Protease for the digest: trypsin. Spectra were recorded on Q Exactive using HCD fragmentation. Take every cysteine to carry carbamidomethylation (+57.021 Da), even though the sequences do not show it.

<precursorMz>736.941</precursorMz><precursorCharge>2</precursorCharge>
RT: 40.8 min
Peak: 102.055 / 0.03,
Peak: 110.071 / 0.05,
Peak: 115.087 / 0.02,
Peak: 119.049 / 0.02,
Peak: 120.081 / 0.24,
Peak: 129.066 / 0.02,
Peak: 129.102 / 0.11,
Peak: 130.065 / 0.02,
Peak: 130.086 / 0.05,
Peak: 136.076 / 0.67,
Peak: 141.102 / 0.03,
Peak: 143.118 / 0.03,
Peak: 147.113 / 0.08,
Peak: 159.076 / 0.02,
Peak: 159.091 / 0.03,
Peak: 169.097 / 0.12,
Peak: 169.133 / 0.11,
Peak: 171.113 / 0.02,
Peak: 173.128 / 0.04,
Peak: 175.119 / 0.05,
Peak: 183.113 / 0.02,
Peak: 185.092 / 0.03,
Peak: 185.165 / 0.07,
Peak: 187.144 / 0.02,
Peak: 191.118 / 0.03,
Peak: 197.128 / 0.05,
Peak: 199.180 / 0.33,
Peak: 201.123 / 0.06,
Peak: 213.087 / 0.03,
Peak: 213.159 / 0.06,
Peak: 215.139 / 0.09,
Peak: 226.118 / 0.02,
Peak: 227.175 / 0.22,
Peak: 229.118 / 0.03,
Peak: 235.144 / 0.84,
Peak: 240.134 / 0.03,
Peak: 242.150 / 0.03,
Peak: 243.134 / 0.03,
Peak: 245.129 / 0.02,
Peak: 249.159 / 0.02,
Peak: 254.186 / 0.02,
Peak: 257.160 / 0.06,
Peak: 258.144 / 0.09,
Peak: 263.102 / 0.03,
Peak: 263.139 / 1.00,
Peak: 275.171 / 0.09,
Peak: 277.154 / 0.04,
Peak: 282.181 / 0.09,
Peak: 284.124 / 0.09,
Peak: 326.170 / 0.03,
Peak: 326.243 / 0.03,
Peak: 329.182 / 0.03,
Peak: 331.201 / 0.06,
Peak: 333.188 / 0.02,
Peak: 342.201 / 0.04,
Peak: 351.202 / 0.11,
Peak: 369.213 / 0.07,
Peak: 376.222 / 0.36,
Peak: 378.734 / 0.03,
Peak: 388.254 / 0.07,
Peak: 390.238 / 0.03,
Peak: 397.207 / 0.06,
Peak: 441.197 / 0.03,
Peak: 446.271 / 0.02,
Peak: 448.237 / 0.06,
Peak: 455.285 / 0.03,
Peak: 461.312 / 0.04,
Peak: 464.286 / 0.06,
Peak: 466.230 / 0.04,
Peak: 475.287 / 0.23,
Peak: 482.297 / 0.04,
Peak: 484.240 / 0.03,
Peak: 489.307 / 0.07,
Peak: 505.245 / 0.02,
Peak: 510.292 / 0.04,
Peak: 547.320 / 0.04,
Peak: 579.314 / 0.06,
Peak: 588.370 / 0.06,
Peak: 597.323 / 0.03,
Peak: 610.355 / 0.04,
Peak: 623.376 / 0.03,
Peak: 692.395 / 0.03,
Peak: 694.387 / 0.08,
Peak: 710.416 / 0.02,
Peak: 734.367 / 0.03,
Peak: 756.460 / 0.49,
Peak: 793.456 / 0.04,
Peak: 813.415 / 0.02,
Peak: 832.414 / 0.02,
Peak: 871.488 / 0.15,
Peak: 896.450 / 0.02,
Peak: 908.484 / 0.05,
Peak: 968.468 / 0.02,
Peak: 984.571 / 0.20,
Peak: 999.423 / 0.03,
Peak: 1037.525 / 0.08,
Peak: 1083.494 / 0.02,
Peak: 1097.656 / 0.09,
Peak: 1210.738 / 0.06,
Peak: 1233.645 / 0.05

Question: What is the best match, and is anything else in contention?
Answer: YVIILDPAISIQK
Estimated probability: 0.99

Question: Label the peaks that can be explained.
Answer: {"y1+": 147.113, "y2+": 275.171, "y3+": 388.254, "y4+": 475.287, "y5+": 588.370, "y7+": 756.460, "y7++": 378.734, "y8+": 871.488, "y9+": 984.571, "y10+": 1097.656, "y11+": 1210.738, "b2+": 263.139, "b3+": 376.222, "b4+": 489.307, "y1-H2O+": 129.102, "y1-NH3+": 130.086, "y2-H2O+": 257.160, "y2-NH3+": 258.144, "b2-H2O+": 245.129, "a2+": 235.144, "a4+": 461.312, "internal PA-CO": 141.102, "internal PA": 169.097, "internal IS-CO": 173.128, "internal IS-H2O": 183.113, "internal DP-CO": 185.092, "internal VI-CO": 185.165, "internal II-CO": 199.180, "internal IS": 201.123, "internal DP": 213.087, "internal VI": 213.159, "internal II": 227.175, "internal LD": 229.118, "internal IQ": 242.150, "internal PAI": 282.181, "internal DPA": 284.124, "internal LDP": 326.170, "internal VII": 326.243, "internal SIQ": 329.182, "internal ILD": 342.201, "internal PAIS": 369.213, "internal LDPA": 397.207, "internal IILD": 455.285, "internal PAISI": 482.297, "internal PAISIQ": 610.355, "Y immonium": 136.076}

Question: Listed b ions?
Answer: b2, b3 and b4.

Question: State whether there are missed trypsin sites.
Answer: None were missed.